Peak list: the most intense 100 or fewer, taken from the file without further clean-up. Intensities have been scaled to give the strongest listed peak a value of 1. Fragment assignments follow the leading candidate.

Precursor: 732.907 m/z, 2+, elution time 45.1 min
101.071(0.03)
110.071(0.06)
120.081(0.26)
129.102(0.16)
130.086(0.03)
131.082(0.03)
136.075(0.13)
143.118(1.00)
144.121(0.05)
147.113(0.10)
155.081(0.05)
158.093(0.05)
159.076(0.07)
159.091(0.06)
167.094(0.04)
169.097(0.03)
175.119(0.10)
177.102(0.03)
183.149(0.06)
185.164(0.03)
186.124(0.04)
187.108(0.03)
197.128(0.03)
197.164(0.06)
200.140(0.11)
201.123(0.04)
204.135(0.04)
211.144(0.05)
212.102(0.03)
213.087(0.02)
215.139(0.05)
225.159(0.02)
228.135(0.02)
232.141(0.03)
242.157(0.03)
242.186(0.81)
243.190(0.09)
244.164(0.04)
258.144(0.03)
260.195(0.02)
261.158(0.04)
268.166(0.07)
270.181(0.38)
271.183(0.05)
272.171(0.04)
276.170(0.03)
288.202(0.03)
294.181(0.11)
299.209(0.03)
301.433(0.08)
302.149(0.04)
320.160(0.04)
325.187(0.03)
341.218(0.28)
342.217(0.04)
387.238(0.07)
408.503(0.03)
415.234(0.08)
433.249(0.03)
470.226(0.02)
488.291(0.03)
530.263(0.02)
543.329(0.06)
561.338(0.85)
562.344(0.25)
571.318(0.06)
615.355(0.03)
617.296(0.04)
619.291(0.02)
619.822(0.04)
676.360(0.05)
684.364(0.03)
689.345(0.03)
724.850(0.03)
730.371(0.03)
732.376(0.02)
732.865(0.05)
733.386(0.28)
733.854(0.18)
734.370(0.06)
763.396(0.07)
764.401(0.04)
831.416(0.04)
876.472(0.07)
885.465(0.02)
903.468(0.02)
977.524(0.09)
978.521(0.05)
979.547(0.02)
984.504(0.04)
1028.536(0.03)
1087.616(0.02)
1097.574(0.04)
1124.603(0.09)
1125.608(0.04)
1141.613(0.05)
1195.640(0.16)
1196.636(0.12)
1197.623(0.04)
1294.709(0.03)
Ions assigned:
147.11	y1 +K
294.18	y2 +F
561.34	y5 +PGL
676.36	y6 +D
763.40	y7 +S
876.47	y8 +L
977.52	y9 +T
1124.60	y10 +F
1195.64	y11 +A
1294.71	y12 +V
270.18	b2 +[+57.0215]-IV
341.22	b3 +A
488.29	b4 +F
129.10	y1-H2O
130.09	y1-NH3
276.17	y2-H2O
571.32	b5-H2O
143.12	a1
242.19	a2
155.08	int PG
197.13	int TL-H2O
201.12	int LS
213.09	int DP
215.14	int TL
261.16	int LF
268.17	int PGL
302.15	int AFT-H2O
320.16	int AFT
415.23	int PGLF
120.08	immonium F
144.12	a1 isotope
243.19	a2 isotope
271.18	b2 isotope
342.22	b3 isotope
562.34	y5 isotope
764.40	y7 isotope
978.52	y9 isotope
1125.61	y10 isotope
1196.64	y11 isotope
Putative peptide: [+57.0215]-IVAFTLSDPGLFK
ID confidence: 0.85
Mods: carbamidomethylation on the N-terminus; Calculated monoisotopic mass: 1463.8024 Da; Backbone bonds with an ion: 10 of 12; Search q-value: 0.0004

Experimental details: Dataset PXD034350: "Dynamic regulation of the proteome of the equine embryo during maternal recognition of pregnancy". Source species: Equus caballus. Sample conditions: material: embryo (conceptus). The protease here was trypsin. Data were collected with HCD fragmentation on Q Exactive HF.